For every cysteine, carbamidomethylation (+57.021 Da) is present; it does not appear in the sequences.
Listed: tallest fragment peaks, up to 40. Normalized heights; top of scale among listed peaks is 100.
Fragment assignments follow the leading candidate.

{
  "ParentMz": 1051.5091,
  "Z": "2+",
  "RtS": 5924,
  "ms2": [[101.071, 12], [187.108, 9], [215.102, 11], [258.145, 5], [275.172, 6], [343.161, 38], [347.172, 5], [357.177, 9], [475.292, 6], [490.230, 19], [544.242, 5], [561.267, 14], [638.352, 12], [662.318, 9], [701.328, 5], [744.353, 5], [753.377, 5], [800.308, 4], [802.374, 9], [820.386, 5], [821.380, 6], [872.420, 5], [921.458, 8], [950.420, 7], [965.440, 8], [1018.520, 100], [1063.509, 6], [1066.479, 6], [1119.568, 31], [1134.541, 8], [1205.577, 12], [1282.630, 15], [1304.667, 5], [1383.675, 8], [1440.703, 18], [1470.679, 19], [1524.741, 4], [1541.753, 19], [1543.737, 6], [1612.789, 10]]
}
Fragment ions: imm(Q) 101.071 | a2 187.108 | b2 215.102 | y2-NH3 258.145 | y2 275.172 | b3 343.161 | int QFA 347.172 | y4 475.292 | b4 490.230 | b5-NH3 544.242 | b5 561.267 | y5 638.352 | b6 662.318 | b7-H2O 701.328 | y6 753.377 | b8-H2O 802.374 | b8 820.386 | y8 921.458 | b9-H2O 965.440 | y9 1018.520 | b10-H2O 1066.479 | y10 1119.568 | y11 1282.630 | y12 1383.675 | y13 1440.703 | y14-NH3 1524.741 | y14 1541.753 | y15 1612.789
ID: DVQFATGTYTPPADYSIQK
Chance of being right: 0.99
Runners-up: none
Mods: none; Chemical formula: C95H140N22O32; Mass error: +1.5 ppm; Backbone bonds with an ion: 14 of 18; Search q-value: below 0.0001; Neutral mass: 2101.004 Da; Residues whose order the peaks leave open: D1-V2, P12-A13, S16-I17, Q18-K19

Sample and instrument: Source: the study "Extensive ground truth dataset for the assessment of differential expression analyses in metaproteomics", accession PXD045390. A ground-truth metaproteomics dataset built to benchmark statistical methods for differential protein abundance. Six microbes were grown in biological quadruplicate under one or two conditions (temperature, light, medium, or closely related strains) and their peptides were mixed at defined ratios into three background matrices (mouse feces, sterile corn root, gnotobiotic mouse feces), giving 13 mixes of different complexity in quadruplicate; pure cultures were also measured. Enzyme used for proteolysis: trypsin. Instrument: Orbitrap Exploris 480; fragmentation: HCD.